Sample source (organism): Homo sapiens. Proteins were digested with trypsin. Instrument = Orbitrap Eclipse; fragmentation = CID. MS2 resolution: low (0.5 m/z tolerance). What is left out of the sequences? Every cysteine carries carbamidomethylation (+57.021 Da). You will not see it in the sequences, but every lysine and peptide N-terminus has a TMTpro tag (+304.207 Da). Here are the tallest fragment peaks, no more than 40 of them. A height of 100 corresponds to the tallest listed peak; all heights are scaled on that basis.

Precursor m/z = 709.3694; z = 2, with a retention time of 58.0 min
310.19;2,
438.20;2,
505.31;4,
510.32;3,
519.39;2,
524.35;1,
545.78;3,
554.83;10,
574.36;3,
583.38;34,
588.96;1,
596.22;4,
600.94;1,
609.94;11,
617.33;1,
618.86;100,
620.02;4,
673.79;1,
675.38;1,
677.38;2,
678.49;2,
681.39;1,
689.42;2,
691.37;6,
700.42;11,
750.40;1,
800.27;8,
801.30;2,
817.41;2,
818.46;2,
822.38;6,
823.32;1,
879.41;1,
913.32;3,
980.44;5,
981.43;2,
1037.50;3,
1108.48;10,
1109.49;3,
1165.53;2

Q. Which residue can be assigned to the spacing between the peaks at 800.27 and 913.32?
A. For a gap of 113.05, the match is leucine or isoleucine (L/I), with residue mass 113.08.

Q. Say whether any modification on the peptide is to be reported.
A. Yes. Modification entry: oxidation on M5.

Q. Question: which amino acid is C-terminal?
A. Residue: tyrosine (Y).

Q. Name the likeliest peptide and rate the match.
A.
#1 SIIGM[Oxidation]GTGAGAY 99%

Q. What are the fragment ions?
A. y5 (438.20); b2 (505.31); y7 (596.22); b4 (675.38); prec-H2O^2+ (700.42); y9 (800.27); y9 isotope (801.30); b5 (822.38); b5 isotope (823.32); b6 (879.41); y10 (913.32); b7 (980.44); b7 isotope (981.43); b8 (1037.50); b9 (1108.48); b9 isotope (1109.49); b10 (1165.53)

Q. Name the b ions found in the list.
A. b2, b4, b5, b6, b7, b8, b9 and b10.

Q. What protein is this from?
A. Protein NDRG1 (NDRG1, Q92597), residues 133 to 144.